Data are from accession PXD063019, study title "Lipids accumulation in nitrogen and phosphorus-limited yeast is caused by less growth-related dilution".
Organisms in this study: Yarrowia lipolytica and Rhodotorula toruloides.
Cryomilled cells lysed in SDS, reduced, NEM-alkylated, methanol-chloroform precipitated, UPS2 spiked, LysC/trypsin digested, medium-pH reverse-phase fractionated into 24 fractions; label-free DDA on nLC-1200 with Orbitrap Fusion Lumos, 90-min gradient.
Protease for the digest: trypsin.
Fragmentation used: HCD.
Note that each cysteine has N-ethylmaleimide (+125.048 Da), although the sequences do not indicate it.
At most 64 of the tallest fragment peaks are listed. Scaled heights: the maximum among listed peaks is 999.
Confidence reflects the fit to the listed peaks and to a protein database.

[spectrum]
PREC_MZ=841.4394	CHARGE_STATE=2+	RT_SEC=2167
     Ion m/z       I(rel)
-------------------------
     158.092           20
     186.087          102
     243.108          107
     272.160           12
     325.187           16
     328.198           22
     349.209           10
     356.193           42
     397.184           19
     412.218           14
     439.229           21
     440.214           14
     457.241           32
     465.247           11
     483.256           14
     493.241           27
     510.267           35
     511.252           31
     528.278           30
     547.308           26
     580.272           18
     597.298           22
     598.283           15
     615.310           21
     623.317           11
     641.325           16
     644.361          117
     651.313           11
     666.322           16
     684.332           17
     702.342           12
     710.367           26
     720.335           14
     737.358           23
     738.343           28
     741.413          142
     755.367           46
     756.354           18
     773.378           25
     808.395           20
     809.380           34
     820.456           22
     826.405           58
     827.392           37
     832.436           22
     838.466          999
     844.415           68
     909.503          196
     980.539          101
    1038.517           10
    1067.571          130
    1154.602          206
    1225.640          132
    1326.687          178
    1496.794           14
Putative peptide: NAGLTASSAAPPPPTTTK 0.99
Molecular formula: C72H120N20O26; Calculated mass: 1680.8683 Da; Error: -2.4 ppm; Matched intensity: 91%; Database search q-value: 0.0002; Precursor neutral mass: 1680.864 Da; Residues the ladder does not order: N1-A2, P14-T15, T16-K18
Fragment assignments: 158.092 a2; 186.087 b2; 243.108 b3; 272.160 internal GLT; 328.198 a4; 349.209 y3; 356.193 b4; 439.229 b5-H2O; 440.214 b5-NH3; 457.241 b5; 510.267 b6-H2O; 511.252 b6-NH3; 528.278 b6; 547.308 y5; 597.298 b7-H2O; 598.283 b7-NH3; 615.310 b7; 644.361 y6; 684.332 b8-H2O; 702.342 b8; 741.413 y7; 755.367 b9-H2O; 756.354 b9-NH3; 773.378 b9; 820.456 y8-H2O; 826.405 b10-H2O; 827.392 b10-NH3; 832.436 p-H2O^2; 838.466 y8; 844.415 b10; 909.503 y9; 980.539 y10; 1038.517 b12; 1067.571 y11; 1154.602 y12; 1225.640 y13; 1326.687 y14; 1496.794 y16